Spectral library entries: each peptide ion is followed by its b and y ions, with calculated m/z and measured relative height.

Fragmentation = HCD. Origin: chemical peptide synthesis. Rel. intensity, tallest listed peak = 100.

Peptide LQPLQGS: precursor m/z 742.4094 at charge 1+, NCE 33
106.050;7 [y1], 242.150;55 [b2], 291.130;44 [y3], 339.203;84 [b3], 404.214;10 [y4]
452.287;5 [b4], 501.267;100 [y5], 580.345;3 [b5]

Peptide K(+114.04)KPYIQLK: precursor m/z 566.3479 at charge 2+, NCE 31
147.113;12 [y1], 260.197;12 [y2], 371.240;44 [b2], 381.231;4 [y6^2], 388.255;8 [y3]
436.753;4 [b6^2], 445.279;1 [y7^2], 493.295;2 [b7^2], 501.340;5 [y4], 631.356;3 [b4]
664.403;3 [y5], 744.440;10 [b5], 761.456;100 [y6], 872.499;12 [b6], 889.551;7 [y7]
985.583;6 [b7]

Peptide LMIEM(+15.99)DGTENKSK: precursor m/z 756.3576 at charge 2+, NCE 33
147.113;30 [y1], 234.145;29 [y2], 245.132;100 [b2], 358.216;9 [b3], 476.283;9 [y4]
513.232;9 [y9^2], 577.753;10 [y10^2], 634.294;26 [b5], 699.816;12 [y12^2], 763.394;46 [y7]
878.421;46 [y8], 1025.457;32 [y9], 1154.499;34 [y10], 1267.583;35 [y11]

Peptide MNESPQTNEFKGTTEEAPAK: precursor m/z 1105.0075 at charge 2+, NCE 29
147.113;5 [y1], 246.091;7 [b2], 315.203;81 [y3], 375.133;14 [b3], 386.240;31 [y4]
462.165;7 [b4], 515.282;5 [y5], 687.277;7 [b6], 745.373;7 [y7], 846.420;5 [y8]
874.429;100 [y16^2], 903.442;31 [y9], 917.945;33 [y17^2], 982.466;14 [y18^2], 1031.537;12 [y10]
1039.487;7 [y19^2], 1178.605;14 [y11], 1307.648;7 [y12], 1421.691;10 [y13], 1522.738;10 [y14]
1747.850;19 [y16], 1834.882;5 [y17], 1894.812;14 [b17]

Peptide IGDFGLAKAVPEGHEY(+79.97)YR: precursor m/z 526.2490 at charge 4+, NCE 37
171.113;15 [b2], 175.119;19 [y1], 286.140;5 [b3], 338.182;6 [y2], 377.482;4 [y8^3]
424.160;36 [y5^2], 433.208;6 [b4], 452.671;26 [y6^2], 490.230;7 [b5], 500.561;5 [y12^3]
517.192;6 [y7^2], 557.263;10 [y14^3], 565.719;100 [y8^2], 581.212;24 [y3], 606.285;18 [y15^3]
615.253;14 [y9^2], 644.628;8 [y16^3], 650.772;7 [y10^2], 663.635;12 [y17^3], 710.255;50 [y4]
714.819;16 [y11^2], 750.338;16 [y12^2], 835.390;4 [y14^2], 847.313;14 [y5], 873.483;5 [b9]
904.335;39 [y6], 1033.377;12 [y7], 1130.430;93 [y8], 1229.499;8 [y9], 1300.536;8 [y10]

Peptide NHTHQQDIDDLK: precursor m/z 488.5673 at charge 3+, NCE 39
147.113;100 [y1], 245.611;5 [b4^2], 252.109;52 [b2], 260.197;98 [y2], 309.641;11 [b5^2]
353.157;16 [b3], 373.670;6 [b6^2], 375.224;16 [y3], 431.184;47 [b7^2], 487.726;7 [b8^2]
490.216;17 [b4], 603.335;14 [y5], 618.274;11 [b5], 718.362;18 [y6], 861.360;9 [b7]

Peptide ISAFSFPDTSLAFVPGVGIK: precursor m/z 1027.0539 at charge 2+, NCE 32
147.113;2 [y1], 201.123;3 [b2], 272.160;6 [b3], 317.218;7 [y3], 416.287;2 [y4]
419.229;3 [b4], 473.308;2 [y5], 506.261;3 [b5], 570.361;100 [y6], 653.329;3 [b6]
669.429;14 [y7], 700.893;3 [y14^2], 774.427;3 [y15^2], 816.498;9 [y8], 887.535;11 [y9]
1000.619;4 [y10], 1087.651;4 [y11], 1188.699;4 [y12], 1303.726;3 [y13], 1400.778;34 [y14]
1547.847;3 [y15], 1634.879;3 [y16]